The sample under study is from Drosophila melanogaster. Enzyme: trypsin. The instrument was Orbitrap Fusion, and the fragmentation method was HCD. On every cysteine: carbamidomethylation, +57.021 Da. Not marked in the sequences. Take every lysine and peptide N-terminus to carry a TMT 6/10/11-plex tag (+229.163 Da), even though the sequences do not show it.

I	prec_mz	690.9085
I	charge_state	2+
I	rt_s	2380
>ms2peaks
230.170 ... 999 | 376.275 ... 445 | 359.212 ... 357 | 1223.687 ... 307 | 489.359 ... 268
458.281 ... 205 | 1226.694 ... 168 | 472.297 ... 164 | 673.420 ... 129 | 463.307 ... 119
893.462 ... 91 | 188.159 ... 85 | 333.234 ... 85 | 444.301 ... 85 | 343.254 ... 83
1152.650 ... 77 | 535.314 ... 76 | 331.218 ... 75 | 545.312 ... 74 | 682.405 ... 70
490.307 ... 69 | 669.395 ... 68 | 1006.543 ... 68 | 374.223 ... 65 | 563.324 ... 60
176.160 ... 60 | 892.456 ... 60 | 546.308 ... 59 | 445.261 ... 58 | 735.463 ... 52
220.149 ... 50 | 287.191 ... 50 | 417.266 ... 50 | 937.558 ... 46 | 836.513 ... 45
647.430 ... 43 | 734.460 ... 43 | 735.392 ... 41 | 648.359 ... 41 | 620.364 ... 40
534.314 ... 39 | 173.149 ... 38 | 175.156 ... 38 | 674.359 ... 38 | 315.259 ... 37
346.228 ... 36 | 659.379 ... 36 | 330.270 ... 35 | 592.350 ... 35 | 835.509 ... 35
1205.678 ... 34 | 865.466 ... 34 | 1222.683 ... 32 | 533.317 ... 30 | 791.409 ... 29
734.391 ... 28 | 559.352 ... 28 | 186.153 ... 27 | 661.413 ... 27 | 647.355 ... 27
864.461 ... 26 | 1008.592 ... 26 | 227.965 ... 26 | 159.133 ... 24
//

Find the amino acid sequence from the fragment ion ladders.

The precursor, m/z 690.9085 with charge state 2+, has neutral mass 1379.802 Da.

The y-ion series, read from the C-terminus, with a start of 19.018 (water plus a proton):
y1 376.275: +357.257 = K(+229.16)
y2 489.359: +113.084 = L/I
y4 647.430: +158.071 = a gap that fits A + S, or G + T (order open)
y5 734.460: +87.030 = S
y6 835.509: +101.049 = T
Intact peptide (MH+) less the final y ion: 545.30 = a gap that fits C(+57.02) + R, after taking off the terminal +229.16 (order open)

Start at 1.007 (a proton) and follow the b series from the N-terminus:
b1 287.191: +286.184 = G with the terminal +229.16
b2 374.223: +87.032 = S
b3 445.261: +71.038 = A
b4 546.308: +101.047 = T
b5 647.355: +101.047 = T
b6 734.391: +87.036 = S
b7 791.409: +57.018 = G
b8 892.456: +101.047 = T
The last b ion falls 470.34 short of MH+ minus water, which corresponds to a gap that fits K(+229.16) + L/I (order open)

Calculated mass 1379.803 Da; matched peptide GSATTSGTLK. The masses do not tell L from I, so that choice is not read from the ladders.

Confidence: high, 99%
Annotated peaks: y1+ 376.275; y2+ 489.359; y4+ 647.430; y5+ 734.460; y6+ 835.509; b1+ 287.191; b2+ 374.223; b3+ 445.261; b4+ 546.308; b5+ 647.355; b6+ 734.391; b7+ 791.409; b8+ 892.456; a2+ 346.228; a3+ 417.266; a8+ 864.461; intact tag 230.170